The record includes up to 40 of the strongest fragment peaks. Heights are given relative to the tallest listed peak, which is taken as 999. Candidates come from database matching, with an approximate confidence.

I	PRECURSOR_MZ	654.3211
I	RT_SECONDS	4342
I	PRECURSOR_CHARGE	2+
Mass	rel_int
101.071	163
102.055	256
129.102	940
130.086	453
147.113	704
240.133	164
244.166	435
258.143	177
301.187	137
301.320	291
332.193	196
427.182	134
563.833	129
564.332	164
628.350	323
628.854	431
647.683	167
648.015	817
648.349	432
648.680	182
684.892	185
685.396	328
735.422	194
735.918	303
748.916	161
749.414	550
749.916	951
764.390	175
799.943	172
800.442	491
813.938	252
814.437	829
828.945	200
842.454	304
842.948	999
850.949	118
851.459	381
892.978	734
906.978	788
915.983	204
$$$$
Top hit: ESLDVYELDPK (90%)
Modifications: none; Backbone bonds with an ion: 3 of 10; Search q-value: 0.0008; Species: Mus musculus; Order not shown by the fragments: E1-V5, Y6-D9
Labelled peaks:
m/z 102.055: a1
m/z 129.102: y1-H2O
m/z 130.086: y1-NH3
m/z 147.113: y1
m/z 244.166: y2
m/z 427.182: b4-H2O
m/z 764.390: y6

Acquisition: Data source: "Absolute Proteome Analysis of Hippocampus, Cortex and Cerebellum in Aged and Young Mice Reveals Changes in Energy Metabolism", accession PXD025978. Sample species: Mus musculus. Sample conditions: strain: C57BL/10J; extract: SDS lysate, MED FASP LysC and trypsin digest. The protein sample was treated with trypsin for digestion. Instrument: Q Exactive HF (fragmentation by HCD).